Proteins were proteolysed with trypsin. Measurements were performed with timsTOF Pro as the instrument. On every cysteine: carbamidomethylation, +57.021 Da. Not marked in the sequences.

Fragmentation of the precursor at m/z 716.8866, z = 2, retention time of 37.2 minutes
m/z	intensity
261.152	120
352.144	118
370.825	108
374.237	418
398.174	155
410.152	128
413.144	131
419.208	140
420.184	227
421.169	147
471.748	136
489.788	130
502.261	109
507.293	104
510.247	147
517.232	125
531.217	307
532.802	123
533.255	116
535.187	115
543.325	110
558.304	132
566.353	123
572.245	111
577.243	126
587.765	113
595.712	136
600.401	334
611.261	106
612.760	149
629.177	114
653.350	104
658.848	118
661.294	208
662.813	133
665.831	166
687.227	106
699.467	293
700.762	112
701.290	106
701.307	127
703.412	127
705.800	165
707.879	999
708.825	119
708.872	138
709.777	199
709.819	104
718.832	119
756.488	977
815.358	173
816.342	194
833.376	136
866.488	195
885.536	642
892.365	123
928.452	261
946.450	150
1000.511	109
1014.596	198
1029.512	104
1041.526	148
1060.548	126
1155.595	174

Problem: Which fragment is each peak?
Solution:
m/z 261.152: y2
m/z 374.237: y3
m/z 600.401: y5
m/z 699.467: y6
m/z 756.488: y7
m/z 885.536: y8
m/z 507.293: y9++
m/z 420.184: b4
m/z 833.376: b8
m/z 946.450: b9
m/z 531.217: b5-NH3
m/z 815.358: b8-H2O
m/z 816.342: b8-NH3
m/z 928.452: b9-H2O
m/z 1041.526: b10-H2O
m/z 1155.595: b11-NH3
m/z 707.879: precursor-H2O++
m/z 421.169: int. YQE

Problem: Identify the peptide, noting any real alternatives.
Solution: QGAYQEGVLLLNK
Confidence: confident, 99%

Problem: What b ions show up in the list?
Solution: b4, b8 and b9.